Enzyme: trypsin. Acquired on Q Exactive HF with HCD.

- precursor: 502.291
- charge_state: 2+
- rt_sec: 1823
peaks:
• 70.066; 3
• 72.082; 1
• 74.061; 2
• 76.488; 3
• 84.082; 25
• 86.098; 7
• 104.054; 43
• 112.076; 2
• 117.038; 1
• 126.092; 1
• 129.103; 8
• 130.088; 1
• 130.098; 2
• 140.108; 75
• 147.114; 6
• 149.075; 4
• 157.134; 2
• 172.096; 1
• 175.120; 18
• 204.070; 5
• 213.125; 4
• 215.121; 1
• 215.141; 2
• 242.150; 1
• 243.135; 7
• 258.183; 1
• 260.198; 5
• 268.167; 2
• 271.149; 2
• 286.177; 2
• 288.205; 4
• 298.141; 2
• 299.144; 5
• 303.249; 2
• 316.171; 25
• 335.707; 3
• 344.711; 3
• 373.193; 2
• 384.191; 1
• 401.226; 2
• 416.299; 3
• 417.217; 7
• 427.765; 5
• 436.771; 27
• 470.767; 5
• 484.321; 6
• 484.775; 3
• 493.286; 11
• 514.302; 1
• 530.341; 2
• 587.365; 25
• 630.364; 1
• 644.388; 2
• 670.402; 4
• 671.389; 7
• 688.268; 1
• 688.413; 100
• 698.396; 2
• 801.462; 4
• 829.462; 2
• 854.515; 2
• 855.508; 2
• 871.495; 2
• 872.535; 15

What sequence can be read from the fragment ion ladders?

The precursor sits at m/z 502.291 with charge 2+, so the neutral mass is 1002.567 Da.

y ions: C-terminus first, starting mass water plus a proton (19.018):
y1 175.120: +156.102 = R
y2 288.205: +113.085 = L/I
y3 416.299: +128.094 = K
y4 530.341: +114.042 = N
y5 587.365: +57.024 = G
y6 688.413: +101.048 = T
y(n) 872.535: +184.122 = maybe A + L/I; order not shown
From the last y ion to the whole peptide (MH+): 131.04 = M

b series, N-terminal residue first, counted from a proton (1.007):
b(n) 316.171: +315.164 = a stretch of undetermined residues
b(n) 417.217: +101.046 = T
b(n) 829.462: +412.245 = a stretch of undetermined residues
From: last b ion; to: whole peptide (MH+ - H2O); difference: 156.10 = R

That gives M[184.122]TGNKLR; these steps do not settle the rest. I and L are not distinguished.

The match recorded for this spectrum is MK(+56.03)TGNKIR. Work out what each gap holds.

K(+56.03) accounts for the 184.122 gap (calc. 184.121).
Its calculated mass is 1002.564 Da, and the precursor gives 1002.567.

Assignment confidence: good
Fragment annotation: 688.413 y6, 104.054 immonium M, 436.771 y7^2, 587.365 y5, 316.171 b2, 84.082 immonium K-NH3, 175.120 y1, 872.535 y7, 493.286 p-H2O^2, 417.217 b3, 671.389 y6-NH3, 86.098 immonium L/I, 299.144 b2-NH3, 427.765 y7-H2O^2, 288.205 y2, 670.402 y6-H2O, 335.707 y6-H2O^2, 344.711 y6^2, 416.299 y3, 268.167 internal K(+56.03)T-H2O, 530.341 y4, 829.462 b7, 74.061 immonium T, 854.515 y7-H2O, 286.177 internal K(+56.03)T, 855.508 y7-NH3, 258.183 internal K(+56.03)T-CO